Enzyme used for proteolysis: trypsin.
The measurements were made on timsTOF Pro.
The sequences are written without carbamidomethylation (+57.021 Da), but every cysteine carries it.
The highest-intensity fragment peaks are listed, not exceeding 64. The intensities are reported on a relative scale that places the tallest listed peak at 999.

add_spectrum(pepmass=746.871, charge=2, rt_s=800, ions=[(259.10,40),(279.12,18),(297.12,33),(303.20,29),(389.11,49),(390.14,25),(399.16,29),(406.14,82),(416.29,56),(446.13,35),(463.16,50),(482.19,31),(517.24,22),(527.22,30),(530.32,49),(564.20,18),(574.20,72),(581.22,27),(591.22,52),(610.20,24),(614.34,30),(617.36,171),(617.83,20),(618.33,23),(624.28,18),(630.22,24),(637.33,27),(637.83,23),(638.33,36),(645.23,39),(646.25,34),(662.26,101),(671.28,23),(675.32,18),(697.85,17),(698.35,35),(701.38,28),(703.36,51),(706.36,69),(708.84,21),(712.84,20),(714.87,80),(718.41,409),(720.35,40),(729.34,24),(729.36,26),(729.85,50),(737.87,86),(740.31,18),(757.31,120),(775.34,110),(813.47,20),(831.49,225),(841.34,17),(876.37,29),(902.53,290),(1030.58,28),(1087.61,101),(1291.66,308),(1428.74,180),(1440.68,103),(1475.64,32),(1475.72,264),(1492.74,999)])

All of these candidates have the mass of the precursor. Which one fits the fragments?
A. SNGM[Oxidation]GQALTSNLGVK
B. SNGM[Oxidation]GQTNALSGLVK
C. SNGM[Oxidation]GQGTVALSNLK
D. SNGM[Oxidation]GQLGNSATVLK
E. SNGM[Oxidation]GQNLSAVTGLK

A, that is, SNGM[Oxidation]GQALTSNLGVK. A count of matched b and y ions gives 19 for A, 11 for B, 10 for C, 10 for D and 10 for E.

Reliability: 0.99
Peak annotations: 303.20 = y3, 416.29 = y4, 530.32 = y5, 617.36 = y6, 718.41 = y7, 831.49 = y8, 902.53 = y9, 1030.58 = y10, 1087.61 = y11, 617.83 = y12++, 1291.66 = y13, 703.36 = y14++, 259.10 = b3, 406.14 = b4, 463.16 = b5, 591.22 = b6, 662.26 = b7, 775.34 = b8, 876.37 = b9, 701.38 = y7-NH3, 813.47 = y8-H2O, 637.33 = y13-H2O++, 637.83 = y13-NH3++, 389.11 = b4-NH3, 399.16 = b5-CH4SO, 446.13 = b5-NH3, 527.22 = b6-CH4SO, 645.23 = b7-NH3, 714.87 = precursor-CH4SO++, 737.87 = precursor-H2O++, 1492.74 = precursor, 390.14 = GM[Oxidation]GQ internal, 618.33 = y12++ isotope, 638.33 = y13-NH3++ isotope